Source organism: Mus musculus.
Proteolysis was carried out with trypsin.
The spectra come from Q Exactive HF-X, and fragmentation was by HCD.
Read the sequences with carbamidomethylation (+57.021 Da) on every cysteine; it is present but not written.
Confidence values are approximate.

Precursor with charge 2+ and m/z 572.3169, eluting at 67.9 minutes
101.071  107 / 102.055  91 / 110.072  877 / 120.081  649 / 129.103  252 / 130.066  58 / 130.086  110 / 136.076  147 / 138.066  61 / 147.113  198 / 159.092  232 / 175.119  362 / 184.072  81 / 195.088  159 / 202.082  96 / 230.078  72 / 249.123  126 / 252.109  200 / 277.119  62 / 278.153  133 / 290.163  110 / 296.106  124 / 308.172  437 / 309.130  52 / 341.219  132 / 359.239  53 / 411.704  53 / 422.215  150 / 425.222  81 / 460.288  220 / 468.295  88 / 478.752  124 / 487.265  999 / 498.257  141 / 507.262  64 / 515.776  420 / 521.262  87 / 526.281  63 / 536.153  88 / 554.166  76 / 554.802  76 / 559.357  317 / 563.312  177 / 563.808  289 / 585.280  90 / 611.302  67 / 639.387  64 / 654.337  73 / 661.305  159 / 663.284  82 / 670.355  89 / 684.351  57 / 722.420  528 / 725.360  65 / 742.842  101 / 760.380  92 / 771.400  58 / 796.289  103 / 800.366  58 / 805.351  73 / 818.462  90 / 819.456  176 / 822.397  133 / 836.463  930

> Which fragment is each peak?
{"y1": 175.12, "y3": 359.24, "y4": 460.29, "y5": 559.36, "y6": 722.42, "y7": 836.46, "y8++": 487.27, "y9++": 515.78, "b3": 308.17, "b4": 422.22, "b5": 585.28, "b6": 684.35, "y8-NH3++": 478.75, "y9-NH3++": 507.26, "b3-H2O": 290.16, "parent-H2O++": 563.31, "parent-NH3++": 563.81, "internal-GH": 195.09, "internal-HN": 252.11, "internal-GHN": 309.13, "immonium H": 110.07, "immonium Y": 136.08}

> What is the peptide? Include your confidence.
1. LGHNYVTAIR, very strong

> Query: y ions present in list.
y1, y3, y4, y5, y6, y7, y8 and y9.

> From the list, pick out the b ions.
b3, b4, b5 and b6.

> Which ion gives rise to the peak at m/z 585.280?
What appears at m/z 585.280 is b5, namely the first 5 residues (LGHNY), charge 1+.